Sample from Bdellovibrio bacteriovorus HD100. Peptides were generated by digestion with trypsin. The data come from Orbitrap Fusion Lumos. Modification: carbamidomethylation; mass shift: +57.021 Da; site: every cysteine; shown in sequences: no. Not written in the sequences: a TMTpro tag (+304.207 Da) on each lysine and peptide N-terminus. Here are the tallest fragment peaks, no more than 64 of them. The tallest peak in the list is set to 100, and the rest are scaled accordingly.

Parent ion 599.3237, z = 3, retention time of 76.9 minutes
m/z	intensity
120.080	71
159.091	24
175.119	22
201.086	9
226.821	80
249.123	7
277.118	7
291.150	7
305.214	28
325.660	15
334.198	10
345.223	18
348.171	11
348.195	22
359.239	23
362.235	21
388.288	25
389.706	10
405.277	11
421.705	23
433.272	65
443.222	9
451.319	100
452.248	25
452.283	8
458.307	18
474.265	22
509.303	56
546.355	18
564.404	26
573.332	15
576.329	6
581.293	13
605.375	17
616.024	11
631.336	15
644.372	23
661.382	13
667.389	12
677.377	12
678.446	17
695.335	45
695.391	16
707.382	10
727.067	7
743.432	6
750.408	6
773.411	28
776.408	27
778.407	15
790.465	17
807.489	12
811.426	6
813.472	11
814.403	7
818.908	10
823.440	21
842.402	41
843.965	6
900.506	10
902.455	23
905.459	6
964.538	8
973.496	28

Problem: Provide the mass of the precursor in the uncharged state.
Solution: From (m/z − 1.00728) × 3 we get 1794.949 Da.

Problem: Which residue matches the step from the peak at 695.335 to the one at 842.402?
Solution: A gap of 147.067 fits phenylalanine (F), residue mass 147.068.

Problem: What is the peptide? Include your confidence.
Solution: M(+15.99)ENFFENLK
Estimated confidence: 0.99

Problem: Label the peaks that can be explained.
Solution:
mz,ion
451.319,y1
564.404,y2
678.446,y3
807.489,y4
452.248,b1
581.293,b2
695.335,b3
842.402,b4
790.465,y4-NH3
631.336,b3-CH4SO
778.407,b4-CH4SO
814.403,a4
120.080,imm. F
305.214,intact tag

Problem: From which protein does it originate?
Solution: Agmatinase (speB, Q6MHV0), residues 77 to 85.

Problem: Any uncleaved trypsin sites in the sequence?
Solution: Missed cleavages: none.